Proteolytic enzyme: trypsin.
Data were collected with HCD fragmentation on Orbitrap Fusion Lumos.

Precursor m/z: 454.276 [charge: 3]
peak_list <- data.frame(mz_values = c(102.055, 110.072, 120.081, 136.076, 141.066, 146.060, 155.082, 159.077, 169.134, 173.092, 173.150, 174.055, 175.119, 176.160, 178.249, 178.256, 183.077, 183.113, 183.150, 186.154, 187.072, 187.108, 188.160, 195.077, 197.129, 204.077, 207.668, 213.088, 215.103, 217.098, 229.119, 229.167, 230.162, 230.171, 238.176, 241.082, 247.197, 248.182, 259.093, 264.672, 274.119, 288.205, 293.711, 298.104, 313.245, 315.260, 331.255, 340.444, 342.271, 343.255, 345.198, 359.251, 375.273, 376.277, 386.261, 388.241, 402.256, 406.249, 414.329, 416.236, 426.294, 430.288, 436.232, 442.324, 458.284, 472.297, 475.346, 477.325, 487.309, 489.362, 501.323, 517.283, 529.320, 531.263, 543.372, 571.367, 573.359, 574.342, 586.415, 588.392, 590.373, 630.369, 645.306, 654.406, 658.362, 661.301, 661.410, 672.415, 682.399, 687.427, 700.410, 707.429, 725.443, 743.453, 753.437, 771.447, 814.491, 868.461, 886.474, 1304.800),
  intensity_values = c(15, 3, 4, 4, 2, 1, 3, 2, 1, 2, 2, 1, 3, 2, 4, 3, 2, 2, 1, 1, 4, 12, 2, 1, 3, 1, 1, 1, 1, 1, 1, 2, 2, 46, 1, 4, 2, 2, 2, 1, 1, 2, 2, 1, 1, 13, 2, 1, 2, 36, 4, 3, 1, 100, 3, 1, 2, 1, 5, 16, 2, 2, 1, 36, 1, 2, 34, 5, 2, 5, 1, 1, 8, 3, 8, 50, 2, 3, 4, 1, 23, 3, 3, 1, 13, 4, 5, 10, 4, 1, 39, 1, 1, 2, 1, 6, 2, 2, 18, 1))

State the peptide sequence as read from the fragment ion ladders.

Charge 3+ and m/z 454.276 put the neutral mass of the precursor at 1359.806 Da.

y-ion series, C-terminus onward, starting at 19.018 (water plus a proton):
y1 376.277: +357.259 = K(+229.16)
y2 475.346: +99.069 = V
y3 590.373: +115.027 = D
y4 661.410: +71.037 = A
How far from the last y ion to MH+? 699.40 = a stretch of undetermined residues

b series, read from the N-terminus, beginning at a proton (1.007):
b1 343.255: +342.248 = L/I with the terminal +229.16
b2 442.324: +99.069 = V
b3 571.367: +129.043 = E
b4 700.410: +129.043 = E
b5 771.447: +71.037 = A
b6 886.474: +115.027 = D
The gap from the last b ion to the whole peptide (MH+, less water) is 456.33, which corresponds to possibly K(+229.16) + V (order not shown)

The matched peptide is [+229.1629]-IVEEADVK[+229.1629], calculated mass 1359.802 Da. The mass differences alone cannot distinguish L from I.

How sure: 99%
Matched peaks:
- y1, 376.277
- y2, 475.346
- y2²⁺, 238.176
- y3, 590.373
- y4, 661.410
- b1, 343.255
- b2, 442.324
- b3, 571.367
- b4, 700.410
- b5, 771.447
- b6, 886.474
- y1-NH3, 359.251
- b4-H2O, 682.399
- b5-H2O, 753.437
- b6-H2O, 868.461
- a1, 315.260
- a2, 414.329
- a3, 543.372
- a4, 672.415
- a5, 743.453
- AD-CO internal, 159.077
- AD internal, 187.072
- DV-CO internal, 187.108
- DV internal, 215.103
- VE internal, 229.119
- EE-H2O internal, 241.082
- EE internal, 259.093
- immonium E, 102.055
- intact tag, 230.171